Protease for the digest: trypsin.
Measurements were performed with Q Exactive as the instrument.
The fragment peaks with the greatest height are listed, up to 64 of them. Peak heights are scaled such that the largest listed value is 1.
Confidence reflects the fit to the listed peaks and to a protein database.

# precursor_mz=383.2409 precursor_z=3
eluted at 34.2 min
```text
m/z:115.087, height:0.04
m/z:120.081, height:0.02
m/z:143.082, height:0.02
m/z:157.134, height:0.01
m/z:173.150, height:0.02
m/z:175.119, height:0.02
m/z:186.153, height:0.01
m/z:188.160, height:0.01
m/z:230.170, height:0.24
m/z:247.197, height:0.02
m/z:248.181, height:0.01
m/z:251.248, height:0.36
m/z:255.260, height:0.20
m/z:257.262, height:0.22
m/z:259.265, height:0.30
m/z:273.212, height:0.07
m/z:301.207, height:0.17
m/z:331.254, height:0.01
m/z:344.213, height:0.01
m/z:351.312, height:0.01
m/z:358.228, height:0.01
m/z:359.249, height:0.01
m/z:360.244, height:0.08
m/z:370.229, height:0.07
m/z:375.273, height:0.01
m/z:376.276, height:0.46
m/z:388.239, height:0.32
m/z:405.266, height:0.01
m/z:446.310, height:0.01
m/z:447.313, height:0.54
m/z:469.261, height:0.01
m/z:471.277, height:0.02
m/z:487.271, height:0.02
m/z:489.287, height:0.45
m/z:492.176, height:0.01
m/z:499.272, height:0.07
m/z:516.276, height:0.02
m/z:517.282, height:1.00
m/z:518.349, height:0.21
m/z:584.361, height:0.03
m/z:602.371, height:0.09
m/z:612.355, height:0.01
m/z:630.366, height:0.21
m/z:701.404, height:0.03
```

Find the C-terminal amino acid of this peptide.
It is lysine (K).

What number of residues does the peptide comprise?
7 amino acid residues.

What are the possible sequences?
[+229.1629]-ASELAAK[+229.1629], 98%

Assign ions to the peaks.
376.276: y1
447.313: y2
518.349: y3
301.207: b1
388.239: b2
517.282: b3
630.366: b4
701.404: b5
359.249: y1-17
370.229: b2-18
499.272: b3-18
612.355: b4-18
273.212: a1
360.244: a2
489.287: a3
602.371: a4
115.087: int. AA-28
143.082: int. AA
230.170: whole tag

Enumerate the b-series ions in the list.
b1, b2, b3, b4 and b5.

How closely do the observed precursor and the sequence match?
Expected m/z 383.2411; deviation -0.5 ppm.